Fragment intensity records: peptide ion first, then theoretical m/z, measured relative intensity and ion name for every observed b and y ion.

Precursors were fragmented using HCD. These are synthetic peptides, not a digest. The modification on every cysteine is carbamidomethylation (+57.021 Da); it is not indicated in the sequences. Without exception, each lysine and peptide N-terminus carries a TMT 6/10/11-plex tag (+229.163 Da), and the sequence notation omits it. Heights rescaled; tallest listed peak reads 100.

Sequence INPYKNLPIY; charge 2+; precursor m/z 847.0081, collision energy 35
594.8607(100) b6²⁺
651.4027(81) b7²⁺
343.2543(42) b1
457.2972(35) b2
756.4711(24) b9²⁺
537.8392(16) b5²⁺
699.9291(12) b8²⁺
392.2180(11) y3
1188.7141(8) b6
717.4133(7) b4
1236.7190(6) y8
295.1652(4) y2
976.6029(4) y6
182.0812(3) y1
554.3500(3) b3
1074.6711(3) b5
1301.7982(3) b7
1350.7620(3) y9
505.3021(2) y4

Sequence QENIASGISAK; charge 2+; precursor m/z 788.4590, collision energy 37
376.2757(100) y1
601.3143(71) b3
534.3448(49) y3
862.5195(45) y7
358.2288(43) b1
714.3984(42) b4
791.4824(39) y6
487.2714(37) b2
785.4355(32) b5
704.4504(27) y5
929.4890(26) b7
447.3128(24) y2
872.4675(20) b6
1042.5730(18) b8
1089.6465(14) y9
975.6036(11) y8
1129.6051(11) b9
647.4290(10) y4

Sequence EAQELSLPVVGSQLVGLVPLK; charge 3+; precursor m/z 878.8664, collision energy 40
586.4125(100) y3
1000.5513(57) b7
887.4672(41) b6
376.2757(32) y1
687.3511(20) b4
800.4351(19) b5
685.4810(18) y4
855.5865(16) y6
1196.6724(15) b9
489.3598(8) y2
558.3085(8) b3
1295.7408(5) b10
430.2499(4) b2
1097.6040(4) b8
359.2128(3) b1
798.5651(3) y5
293.7099(2) y3²⁺
1067.7390(2) y8
1352.7623(2) b11
1439.7943(1) b12

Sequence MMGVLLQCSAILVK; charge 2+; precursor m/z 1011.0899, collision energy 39
376.2757(100) y1
648.3411(88) b4
761.4251(85) b5
549.2726(61) b3
588.4282(55) y3
361.2107(52) b1
475.3441(47) y2
874.5092(46) b6
1002.5677(33) b7
492.2512(32) b2
701.5123(19) y4
1019.6121(18) y7
1147.6707(15) y8
859.5814(14) y6
1320.6676(12) b10
772.5494(11) y5
1260.7548(11) y9
1433.7516(9) b11
1373.8387(8) y10
1162.5984(6) b8
1249.6305(6) b9
1546.8357(4) b12
1529.9287(3) y12
1645.9041(2) b13
1660.9691(2) y13

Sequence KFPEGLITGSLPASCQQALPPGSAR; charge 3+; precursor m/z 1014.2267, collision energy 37
584.3151(100) y6
565.8524(60) b6²⁺
622.3943(44) b7²⁺
744.9449(38) b10²⁺
1439.7059(35) y14
701.4290(27) b9²⁺
509.3103(22) b5²⁺
672.9182(20) b8²⁺
587.4281(19) b1
480.7996(16) b4²⁺
734.4965(16) b2
768.4363(15) y8
487.2623(14) y5
1130.6974(13) b6
697.3992(12) y7
175.1190(10) y1
801.4870(9) b11²⁺
896.4948(8) y9
1017.6133(8) b5
1243.7815(8) b7
1184.5841(7) y11
1271.6161(7) y12
960.5919(6) b4
1488.8827(6) b10
1342.6532(5) y13
367.7519(4) b2²⁺
390.2096(4) y4
1024.5535(4) y10
1401.8506(4) b9
246.1561(3) y2
1344.8291(3) b8
292.6612(2) y6²⁺
333.1881(2) y3

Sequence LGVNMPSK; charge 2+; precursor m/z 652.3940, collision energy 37
560.3605(100) y3
613.3871(56) b4
744.4276(35) b5
400.2757(32) b2
343.2543(30) b1
961.5338(28) y7
805.4440(27) y5
499.3441(26) b3
691.4010(23) y4
376.2757(22) y1
463.3078(8) y2
904.5123(6) y6
928.5123(4) b7
841.4803(2) b6